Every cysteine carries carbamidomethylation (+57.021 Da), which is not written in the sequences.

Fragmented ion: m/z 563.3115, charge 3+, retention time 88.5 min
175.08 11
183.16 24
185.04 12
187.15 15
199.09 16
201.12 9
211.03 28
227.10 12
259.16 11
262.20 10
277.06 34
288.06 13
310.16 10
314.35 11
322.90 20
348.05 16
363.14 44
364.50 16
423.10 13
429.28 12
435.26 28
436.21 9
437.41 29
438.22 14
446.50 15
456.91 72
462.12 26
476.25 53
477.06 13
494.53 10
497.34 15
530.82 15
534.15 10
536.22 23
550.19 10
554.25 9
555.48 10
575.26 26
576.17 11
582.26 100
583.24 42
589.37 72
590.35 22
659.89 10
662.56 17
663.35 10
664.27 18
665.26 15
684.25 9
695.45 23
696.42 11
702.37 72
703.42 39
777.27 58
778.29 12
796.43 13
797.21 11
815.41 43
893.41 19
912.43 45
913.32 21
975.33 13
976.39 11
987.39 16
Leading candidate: VAHDIQLDTIFFLR 99%
PTMs: none | Formula: C79H122N20O21 | Mass error: +2.0 ppm | Cleavages seen: 10 of 13 | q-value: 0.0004 | From protein: Peptidase M16 inactive domain protein (HMPREF0389_00298, D6GRU2) | Location: 404-417 | Observed mass: 1686.913 Da | Stretches of unproven order: V1-D4
Annotation: 582.26 y4, 777.27 b7, 583.24 y4 M+1, 435.26 y3, 536.22 b5, 695.45 y5, 664.27 b6, 497.34 b9^2, 423.10 b4, 288.06 y2, 796.43 y6, 778.29 b7 M+1, 175.08 y1, 696.42 y5 M+1, 554.25 b10^2, 436.21 y3 M+1

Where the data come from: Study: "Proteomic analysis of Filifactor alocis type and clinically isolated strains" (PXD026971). The biological material was derived from Filifactor alocis. Conditions of this sample: material: cells; medium: fastidious anaerobe agar; time: 3 days; extract: tryptic digest (PreOmics iST). Peptides were produced with trypsin as the protease. Precursors were fragmented using HCD; instrument: Orbitrap Fusion. MS2 resolution: low (0.5 m/z tolerance).